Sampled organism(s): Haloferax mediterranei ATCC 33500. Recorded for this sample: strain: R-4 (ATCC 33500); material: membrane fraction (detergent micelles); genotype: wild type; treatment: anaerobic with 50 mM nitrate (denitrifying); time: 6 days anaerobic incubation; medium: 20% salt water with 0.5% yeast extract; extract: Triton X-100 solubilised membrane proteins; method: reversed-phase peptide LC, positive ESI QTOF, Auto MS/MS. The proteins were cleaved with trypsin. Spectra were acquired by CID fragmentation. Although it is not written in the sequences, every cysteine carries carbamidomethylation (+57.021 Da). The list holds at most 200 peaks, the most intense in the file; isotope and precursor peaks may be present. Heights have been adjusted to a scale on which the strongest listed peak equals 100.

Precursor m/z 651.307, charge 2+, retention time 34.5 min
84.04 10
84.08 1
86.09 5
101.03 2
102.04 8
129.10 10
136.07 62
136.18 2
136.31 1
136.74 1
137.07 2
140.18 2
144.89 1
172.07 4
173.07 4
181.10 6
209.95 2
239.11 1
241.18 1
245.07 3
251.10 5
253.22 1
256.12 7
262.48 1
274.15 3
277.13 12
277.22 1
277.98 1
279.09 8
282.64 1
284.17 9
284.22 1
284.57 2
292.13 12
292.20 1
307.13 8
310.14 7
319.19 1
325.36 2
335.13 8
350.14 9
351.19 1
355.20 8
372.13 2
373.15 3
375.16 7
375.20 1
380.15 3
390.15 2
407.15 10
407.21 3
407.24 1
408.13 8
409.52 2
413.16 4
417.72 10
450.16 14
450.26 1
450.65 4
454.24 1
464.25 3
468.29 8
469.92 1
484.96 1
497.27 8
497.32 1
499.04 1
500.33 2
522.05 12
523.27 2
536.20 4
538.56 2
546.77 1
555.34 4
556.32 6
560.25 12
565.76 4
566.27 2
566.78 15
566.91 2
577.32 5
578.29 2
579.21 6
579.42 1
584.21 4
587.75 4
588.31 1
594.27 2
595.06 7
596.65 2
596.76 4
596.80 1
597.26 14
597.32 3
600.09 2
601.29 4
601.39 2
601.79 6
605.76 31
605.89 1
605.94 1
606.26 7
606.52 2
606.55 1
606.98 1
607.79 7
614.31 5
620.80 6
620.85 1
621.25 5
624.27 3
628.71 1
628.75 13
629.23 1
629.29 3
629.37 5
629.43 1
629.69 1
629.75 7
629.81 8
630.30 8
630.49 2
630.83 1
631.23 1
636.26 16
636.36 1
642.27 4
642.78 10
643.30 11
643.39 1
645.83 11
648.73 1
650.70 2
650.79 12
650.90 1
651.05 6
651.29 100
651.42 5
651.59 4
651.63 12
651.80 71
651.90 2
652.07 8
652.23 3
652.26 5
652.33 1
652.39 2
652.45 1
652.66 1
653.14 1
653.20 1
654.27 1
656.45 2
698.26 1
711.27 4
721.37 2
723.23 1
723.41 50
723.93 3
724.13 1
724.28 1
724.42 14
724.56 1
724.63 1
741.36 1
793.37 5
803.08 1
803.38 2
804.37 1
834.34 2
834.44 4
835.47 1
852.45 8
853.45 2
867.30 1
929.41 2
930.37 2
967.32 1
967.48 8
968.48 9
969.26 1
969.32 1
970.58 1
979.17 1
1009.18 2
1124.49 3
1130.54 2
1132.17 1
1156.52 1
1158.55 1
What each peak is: y2 +HK at 284.17 | y3 +A at 355.20 | y4 +I at 468.29 | y7 +PAS at 723.41 | y8 +E at 852.45 | y9 +D at 967.48 | y10 +Y at 1130.54 | y11^2 +A at 601.29 | b1 +[Carbamyl]-G at 101.03 | b2 +A at 172.07 | b3 +Y at 335.13 | b4 +D at 450.16 | b5 +E at 579.21 | b8 +PAS at 834.34 | y1-H2O at 129.10 | y8-H2O at 834.44 | y8-H2O^2 at 417.72 | b9-H2O at 929.41 | a3 at 307.13 | internal AYD at 350.14 | Imm-E-H2O at 84.04 | Imm-L/I at 86.09 | Imm-Y at 136.07 | y11^2 13C at 601.79 | y8 13C at 853.45 | y9 13C at 968.48
Proposed sequence: [Carbamyl]-GAYDEPASIAHK
Est. probability: 0.85
Modifications: carbamylation on the N-terminus; Molecular formula: C56H84N16O20; Explained intensity: 26%; Bonds covered: 8 of 11; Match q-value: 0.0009; From protein: proline dehydrogenase (yusM, I3R1E5); Position in protein: 162-173; Precursor neutral mass: 1300.599 Da; Stretches of unproven order: P6-S8, H11-K12